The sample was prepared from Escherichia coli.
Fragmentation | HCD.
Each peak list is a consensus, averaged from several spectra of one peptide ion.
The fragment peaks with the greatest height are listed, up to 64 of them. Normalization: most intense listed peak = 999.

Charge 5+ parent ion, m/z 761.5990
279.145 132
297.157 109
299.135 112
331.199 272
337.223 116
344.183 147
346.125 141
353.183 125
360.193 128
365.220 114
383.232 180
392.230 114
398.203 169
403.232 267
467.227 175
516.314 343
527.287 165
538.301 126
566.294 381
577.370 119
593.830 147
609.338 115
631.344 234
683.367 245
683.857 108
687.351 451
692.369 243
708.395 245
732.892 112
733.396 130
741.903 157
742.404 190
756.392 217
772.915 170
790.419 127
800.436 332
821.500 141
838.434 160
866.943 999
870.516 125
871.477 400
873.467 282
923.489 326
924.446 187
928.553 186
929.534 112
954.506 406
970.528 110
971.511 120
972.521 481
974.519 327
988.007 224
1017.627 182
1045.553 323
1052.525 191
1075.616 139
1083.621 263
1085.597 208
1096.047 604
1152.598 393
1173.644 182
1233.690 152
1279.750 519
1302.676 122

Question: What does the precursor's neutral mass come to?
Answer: (m/z − 1.00728) × 5 = 3802.959 Da.

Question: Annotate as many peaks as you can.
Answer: 866.943 -> y16^2 | 1096.047 -> y20^2 | 972.521 -> b9 | 687.351 -> b6 | 954.506 -> b9-18 | 871.477 -> b8 | 1152.598 -> y21^2 | 516.314 -> y5 | 800.436 -> b7 | 974.519 -> y9 | 923.489 -> y17^2 | 1045.553 -> y10 | 873.467 -> y8 | 403.232 -> y4 | 708.395 -> y13^2 | 692.369 -> b14-18^2 | 631.344 -> y6 | 988.007 -> y18^2 | 1085.597 -> b10 | 1052.525 -> y19^2 | 742.404 -> b15-17^2 | 1173.644 -> y11 | 772.915 -> y14^2 | 838.434 -> y15^2 | 741.903 -> b15-18^2 | 344.183 -> b6^2 | 593.830 -> b11^2 | 346.125 -> internal SEE | 1302.676 -> y12 | 971.511 -> b19-17^2

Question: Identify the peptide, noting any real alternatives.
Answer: KAMLQDIATLTGGTVISEEIGMELEKATLEDLGQAK
Match probability: 99%
Other candidates: n/a

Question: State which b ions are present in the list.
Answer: b6, b7, b8, b9, b10 and b11.

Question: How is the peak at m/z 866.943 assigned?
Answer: Ion: y16^2. m/z: 866.943. Corresponds to the last 16 residues (GMELEKATLEDLGQAK), charge 2+.

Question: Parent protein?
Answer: Chaperonin GroEL (groEL, P0A6F5), residues 286 to 321.

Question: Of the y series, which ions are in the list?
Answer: y4, y5, y6, y8, y9, y10, y11, y12, y13, y14, y15, y16, y17, y18, y19, y20 and y21.